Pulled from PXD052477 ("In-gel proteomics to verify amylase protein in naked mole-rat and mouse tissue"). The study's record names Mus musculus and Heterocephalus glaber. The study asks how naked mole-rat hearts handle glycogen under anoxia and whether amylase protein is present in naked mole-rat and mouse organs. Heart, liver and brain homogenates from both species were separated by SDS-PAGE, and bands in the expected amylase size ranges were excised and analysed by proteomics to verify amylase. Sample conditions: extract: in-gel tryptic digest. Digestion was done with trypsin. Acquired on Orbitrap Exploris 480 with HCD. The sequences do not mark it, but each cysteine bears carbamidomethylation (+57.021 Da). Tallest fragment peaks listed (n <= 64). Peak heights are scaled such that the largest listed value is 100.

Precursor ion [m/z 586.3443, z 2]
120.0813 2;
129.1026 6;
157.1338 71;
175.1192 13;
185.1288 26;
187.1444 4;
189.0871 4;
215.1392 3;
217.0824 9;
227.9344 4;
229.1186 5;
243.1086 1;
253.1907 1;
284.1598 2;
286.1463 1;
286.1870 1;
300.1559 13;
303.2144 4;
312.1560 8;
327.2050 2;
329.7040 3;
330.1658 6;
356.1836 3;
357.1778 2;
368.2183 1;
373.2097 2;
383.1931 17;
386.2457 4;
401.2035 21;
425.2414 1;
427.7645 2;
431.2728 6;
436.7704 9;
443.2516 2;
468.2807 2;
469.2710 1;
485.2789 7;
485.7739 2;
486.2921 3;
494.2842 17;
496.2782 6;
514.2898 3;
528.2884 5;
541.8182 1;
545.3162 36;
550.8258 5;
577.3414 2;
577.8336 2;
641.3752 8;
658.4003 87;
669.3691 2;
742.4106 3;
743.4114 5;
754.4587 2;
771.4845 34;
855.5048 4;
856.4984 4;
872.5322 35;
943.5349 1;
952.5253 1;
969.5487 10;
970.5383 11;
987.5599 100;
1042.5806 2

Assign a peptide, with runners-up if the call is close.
{"AIDTIINQKR": 0.99}

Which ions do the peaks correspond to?
y8 = 987.5599 | y5 = 658.4003 | a2 = 157.1338 | y4 = 545.3162 | y7 = 872.5322 | y6 = 771.4845 | b2 = 185.1288 | b4 = 401.2035 | y8++ = 494.2842 | b4-H2O = 383.1931 | y1 = 175.1192 | b3 = 300.1559 | y8-NH3 = 970.5383 | y8-H2O = 969.5487 | y7++ = 436.7704 | int. DT = 217.0824 | int. IDT-H2O = 312.1560 | y5-NH3 = 641.3752 | y8-H2O++ = 485.2789 | y3 = 431.2728 | int. IDT = 330.1658 | b5-H2O = 496.2782 | y9++ = 550.8258 | y4-NH3 = 528.2884 | int. ID = 229.1186 | y6++ = 386.2457 | y2 = 303.2144 | int. TI-CO = 187.1444 | y7-NH3 = 855.5048 | int. DT-CO = 189.0871 | b5 = 514.2898 | a5 = 486.2921 | y5++ = 329.7040 | int. TI = 215.1392 | p-H2O++ = 577.3414 | y8-NH3++ = 485.7739 | y6-NH3 = 754.4587 | p-NH3++ = 577.8336 | int. IDTI = 443.2516 | a4 = 373.2097 | y7-H2O++ = 427.7645 | y9-H2O++ = 541.8182 | int. NQ = 243.1086 | y2-NH3 = 286.1870

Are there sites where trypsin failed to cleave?
Count: 1. Location: after K9.

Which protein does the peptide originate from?
ATP synthase F(1) complex subunit alpha, mitochondrial (Atp5f1a, Q03265, Mus musculus), residues 222 to 231; number of other genes with the same peptide: 1.